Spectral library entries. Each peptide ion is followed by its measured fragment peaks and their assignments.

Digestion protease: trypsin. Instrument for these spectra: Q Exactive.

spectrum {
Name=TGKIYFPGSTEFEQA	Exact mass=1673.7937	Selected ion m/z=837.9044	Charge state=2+
#peak_mz	I(rel) [%]	label
120.081	100	imm. F
129.066	19
129.102	85
133.086	15
136.076	25	imm. Y
143.034	18
147.076	9
147.113	9
155.081	20
186.123	22
199.086	10
200.103	87	y2-H2O
201.087	89	y2-NH3
212.103	20
218.114	45	y2
224.103	10	internal PGS-H2O
231.096	15
231.116	9
231.149	12
240.098	55
242.114	21	internal PGS
249.123	28
249.159	12
258.108	13
277.118	46
277.154	24
283.142	9
287.170	43	b3
300.119	13
307.141	18
311.139	10
312.118	16
325.151	25
329.145	11	y3-H2O
330.130	16	y3-NH3
343.162	12	internal PGST
382.244	34	b4-H2O
400.255	40	b4
405.175	11	internal FEQ
418.172	9
424.223	11	b8-NH3^2+
434.240	25
436.183	20
450.235	20
454.194	23
472.204	39	internal PGSTE
547.322	15
563.318	39	b5
565.232	9
583.252	9
591.278	13
597.302	29
601.259	16
619.267	23	internal PGSTEF
682.392	15	a6
710.387	81	b6
730.307	15
748.310	24
765.342	9
766.352	10
864.456	9	b8
876.373	21
965.416	27	y9
1181.577	20	b11
}
Reliability: 0.99

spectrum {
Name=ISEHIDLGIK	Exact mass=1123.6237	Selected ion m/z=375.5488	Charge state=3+
#peak_mz	I(rel) [%]	label
120.081	36
126.055	14
129.091	4
129.102	100	y1-H2O
130.086	74	y1-NH3
136.076	4
143.118	32
147.113	76	y1
154.050	11
156.077	10
171.076	11
171.112	6
173.128	10	a2
175.119	12
178.133	4
183.149	4
189.087	25
197.128	5
199.181	22
201.123	20	b2
215.139	10
217.081	5
217.136	4
221.103	15
223.155	29
229.118	13
235.107	12
243.134	6
244.135	13
249.098	21
251.150	28
260.196	20	y2
267.108	16
286.139	22	internal DLG
287.008	18
288.007	5
289.005	9
317.219	17	y3
318.120	6
336.130	37	internal SEH-H2O
348.166	16	b6^2+
354.140	56	internal SEH
357.066	28
359.066	5
366.177	22	internal HID
371.230	5
398.239	36	y7^2+
399.224	19	internal IDLG
423.196	5
430.303	60	y4
439.229	10	a4
453.756	5	y8-H2O^2+
467.224	15	b4
477.205	5
479.257	5	internal HIDL
488.210	5
536.282	36
545.327	32	y5
582.253	27
649.365	6
658.413	39	y6
695.328	5	b6
752.356	21
795.473	10	y7
}
Reliability: 0.99

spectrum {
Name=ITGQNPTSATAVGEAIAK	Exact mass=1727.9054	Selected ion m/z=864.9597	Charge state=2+
#peak_mz	I(rel) [%]	label
120.081	25
127.039	20
128.094	17
129.066	13
129.102	100	y1-H2O
130.087	15	y1-NH3
136.076	16
145.049	13
147.113	32	y1
159.077	18	internal TG
159.113	15
169.097	14
171.113	16	internal AV
183.113	28
186.088	45	internal GQ
187.144	42	a2
197.128	17	b2-H2O
199.107	15	internal PT
200.139	18	y2-H2O
205.071	14
212.103	14	internal NP
215.139	73	b2
218.150	46	y2
226.082	16
240.134	17
243.109	21	internal QN
254.150	19	b3-H2O
258.108	23	internal GEA
267.134	22
268.131	15
270.108	21
283.104	27
287.135	45	internal TGQ
289.187	30
300.130	25	internal GQN
331.233	20	y3
343.200	14	internal ATAV
356.154	13
357.178	18	internal PTSA
384.150	26
400.221	22	b4
401.175	36	internal TGQN
402.169	14
402.273	36	y4
440.211	13
469.242	26
497.235	26	b5-NH3
511.251	23
514.261	31	b5
529.261	34	internal PTSATA
564.317	26
588.335	78	y6
628.335	19
687.414	36	y7
758.444	34	y8
859.492	40	y9
885.432	20
930.530	32	y10
949.485	13
1017.559	36	y11
1046.530	43
1118.614	20	y12
1215.659	99	y13
1329.702	19	y14
}
Reliability: 0.99

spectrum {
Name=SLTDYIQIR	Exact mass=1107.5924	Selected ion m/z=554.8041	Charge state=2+
#peak_mz	I(rel) [%]	label
120.081	20
128.107	4
129.066	3
129.102	18
132.102	3
136.076	21	imm. Y
141.102	4
143.118	3
158.092	5	y1-NH3
159.092	3
169.097	4
169.133	6
171.077	5
171.112	2
173.129	100	a2
175.119	20	y1
183.113	3	b2-H2O
183.149	8
186.124	27
187.072	2
187.107	4
189.087	4	internal TD-CO
195.113	4
197.129	6	internal LT-H2O
199.071	3	internal TD-H2O
201.123	29	b2
211.144	6
212.104	4
213.087	3
214.119	33
215.139	5	internal LT
217.082	7	internal TD
229.155	58
232.139	3
240.134	3
242.150	5	internal IQ
245.148	4
249.159	4
251.103	3	internal DY-CO
268.165	4
271.177	4	y2-NH3
279.097	3	internal DY
288.203	6	y2
291.177	3
300.679	2
309.193	4
310.177	2
327.203	14
342.241	4
376.233	2
380.145	8	internal TDY
381.225	4
382.209	3
399.234	5	y3-NH3
405.212	4	internal YIQ
416.262	18	y3
493.228	3	internal LTDY
529.346	23	y4
692.409	49	y5
807.436	24	y6
864.460	3
891.462	2	y7-NH3
908.484	37	y7
918.469	5
}
Reliability: 0.99